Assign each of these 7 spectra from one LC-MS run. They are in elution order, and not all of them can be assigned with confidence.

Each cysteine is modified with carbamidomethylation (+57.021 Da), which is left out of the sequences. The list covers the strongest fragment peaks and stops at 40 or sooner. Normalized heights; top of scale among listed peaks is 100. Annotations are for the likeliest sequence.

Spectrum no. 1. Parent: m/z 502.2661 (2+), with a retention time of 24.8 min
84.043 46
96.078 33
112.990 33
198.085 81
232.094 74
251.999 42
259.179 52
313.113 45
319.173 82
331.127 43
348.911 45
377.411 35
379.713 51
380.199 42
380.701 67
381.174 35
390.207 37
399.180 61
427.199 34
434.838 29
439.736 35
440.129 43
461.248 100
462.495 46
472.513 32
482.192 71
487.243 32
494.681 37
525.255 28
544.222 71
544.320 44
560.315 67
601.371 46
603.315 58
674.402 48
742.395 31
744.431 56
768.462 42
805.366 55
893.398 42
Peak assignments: 319.173 is y3, 390.207 is y4, 461.248 is y5, 560.315 is y6, 744.431 is y8, 331.127 is b4, 313.113 is b4-H2O, 232.094 is a3
Call: DGSALVAAGSR (0.99)

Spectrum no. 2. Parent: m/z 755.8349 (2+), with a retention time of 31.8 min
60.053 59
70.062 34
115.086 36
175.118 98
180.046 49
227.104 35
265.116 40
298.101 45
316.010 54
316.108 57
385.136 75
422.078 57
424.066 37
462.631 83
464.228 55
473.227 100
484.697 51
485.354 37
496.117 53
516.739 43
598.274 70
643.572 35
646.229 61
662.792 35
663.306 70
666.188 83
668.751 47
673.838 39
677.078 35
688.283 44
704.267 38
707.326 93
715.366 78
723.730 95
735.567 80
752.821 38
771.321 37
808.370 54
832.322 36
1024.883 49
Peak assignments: 175.118 is y1, 808.370 is y6, 473.227 is y7++, 516.739 is y8++, 598.274 is y9++, 662.792 is y10++, 316.108 is b3, 832.322 is b7, 464.228 is y7-H2O++, 298.101 is b3-H2O
Call: ADEYSHEEFVER (0.90)

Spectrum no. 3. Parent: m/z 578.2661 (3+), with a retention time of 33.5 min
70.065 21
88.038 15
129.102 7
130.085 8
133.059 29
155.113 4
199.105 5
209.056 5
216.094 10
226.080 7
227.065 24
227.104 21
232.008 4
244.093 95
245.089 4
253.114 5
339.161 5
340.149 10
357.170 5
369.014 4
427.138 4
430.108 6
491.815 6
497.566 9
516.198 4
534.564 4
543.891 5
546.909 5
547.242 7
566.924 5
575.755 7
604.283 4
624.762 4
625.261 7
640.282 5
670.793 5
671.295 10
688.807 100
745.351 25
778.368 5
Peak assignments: 575.755 is y9++, 640.282 is y10++, 688.807 is y11++, 745.351 is y12++, 244.093 is b2, 129.102 is y1-H2O, 130.085 is y1-NH3, 226.080 is b2-H2O, 227.065 is b2-NH3, 340.149 is b3-NH3, 88.038 is a1, 227.104 is internal-PE, 70.065 is immonium P
Call: DQLPESESDENWRK (0.90)

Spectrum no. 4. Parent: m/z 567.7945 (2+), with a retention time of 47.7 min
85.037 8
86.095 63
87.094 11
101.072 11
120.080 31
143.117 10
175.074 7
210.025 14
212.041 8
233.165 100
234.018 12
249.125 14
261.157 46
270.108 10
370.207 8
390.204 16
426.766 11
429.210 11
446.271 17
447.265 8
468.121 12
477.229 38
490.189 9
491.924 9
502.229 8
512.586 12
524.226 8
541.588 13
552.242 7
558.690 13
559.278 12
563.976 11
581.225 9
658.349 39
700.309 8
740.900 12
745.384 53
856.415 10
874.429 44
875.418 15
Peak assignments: 446.271 is y4, 658.349 is y6, 745.384 is y7, 874.429 is y8, 261.157 is b2, 390.204 is b3, 477.229 is b4, 856.415 is y8-H2O, 429.210 is y8-NH3++, 233.165 is a2, 559.278 is p-NH3++, 270.108 is internal-PDG, 86.095 is immonium L/I, 120.080 is immonium F
Call: LFESPDGITR (0.90)

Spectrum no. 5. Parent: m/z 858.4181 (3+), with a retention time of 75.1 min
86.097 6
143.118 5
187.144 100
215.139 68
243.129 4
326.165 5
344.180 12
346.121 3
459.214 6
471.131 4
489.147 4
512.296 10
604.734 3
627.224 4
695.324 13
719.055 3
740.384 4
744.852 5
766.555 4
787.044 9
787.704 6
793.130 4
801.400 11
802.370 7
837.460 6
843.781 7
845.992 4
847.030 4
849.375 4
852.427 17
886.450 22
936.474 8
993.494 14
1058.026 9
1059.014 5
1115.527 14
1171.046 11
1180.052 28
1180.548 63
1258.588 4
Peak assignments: 512.296 is y4, 1258.588 is y10, 695.324 is y11++, 744.852 is y12++, 801.400 is y13++, 886.450 is y15++, 993.494 is y17++, 1058.026 is y18++, 1115.527 is y19++, 1180.052 is y20++, 215.139 is b2, 344.180 is b3, 459.214 is b4, 1171.046 is y20-H2O++, 326.165 is b3-H2O, 187.144 is a2, 852.427 is p-H2O+++, 489.147 is internal-EDED, 86.097 is immonium L/I, 1180.548 is y20++ iso1
Call: TLEDEDVGIIVMHEHDLDHLSR (0.90)

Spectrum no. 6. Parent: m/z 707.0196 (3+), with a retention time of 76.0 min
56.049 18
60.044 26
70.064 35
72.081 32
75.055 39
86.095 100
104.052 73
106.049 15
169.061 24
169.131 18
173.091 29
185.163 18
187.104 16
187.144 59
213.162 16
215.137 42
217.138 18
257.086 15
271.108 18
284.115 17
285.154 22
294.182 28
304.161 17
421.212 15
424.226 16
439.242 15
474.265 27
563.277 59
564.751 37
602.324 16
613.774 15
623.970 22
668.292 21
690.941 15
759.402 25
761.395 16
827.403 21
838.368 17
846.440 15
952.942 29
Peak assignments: 304.161 is y2, 474.265 is y4, 602.324 is y5, 215.137 is a2, 60.044 is immonium S, 72.081 is immonium V, 86.095 is immonium L/I
Call: LEEVSEESIATESLQGLER (0.60)

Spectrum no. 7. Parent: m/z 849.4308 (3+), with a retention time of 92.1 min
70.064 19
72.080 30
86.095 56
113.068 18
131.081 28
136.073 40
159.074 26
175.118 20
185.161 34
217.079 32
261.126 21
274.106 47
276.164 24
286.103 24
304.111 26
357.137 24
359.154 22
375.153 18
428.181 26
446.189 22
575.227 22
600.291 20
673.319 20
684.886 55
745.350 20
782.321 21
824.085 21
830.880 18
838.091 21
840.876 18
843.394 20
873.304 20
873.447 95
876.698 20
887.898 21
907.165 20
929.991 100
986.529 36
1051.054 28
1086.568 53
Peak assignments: 175.118 is y1, 276.164 is y2, 684.886 is y12++, 873.447 is y15++, 929.991 is y16++, 986.529 is y17++, 1051.054 is y18++, 1086.568 is y19++, 159.074 is b2, 274.106 is b3, 375.153 is b4, 446.189 is b5, 575.227 is b6, 357.137 is b4-H2O, 428.181 is b5-H2O, 131.081 is a2, 286.103 is internal-SDT-H2O, 304.111 is internal-SDT, 70.064 is immonium P, 72.080 is immonium V, 86.095 is immonium L/I
Call: ASDTAELIFDDVRVPEENLVGTR (0.90)

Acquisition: This one is from Haloferax mediterranei ATCC 33500. Digestion was done with trypsin. Ions fragmented via CID.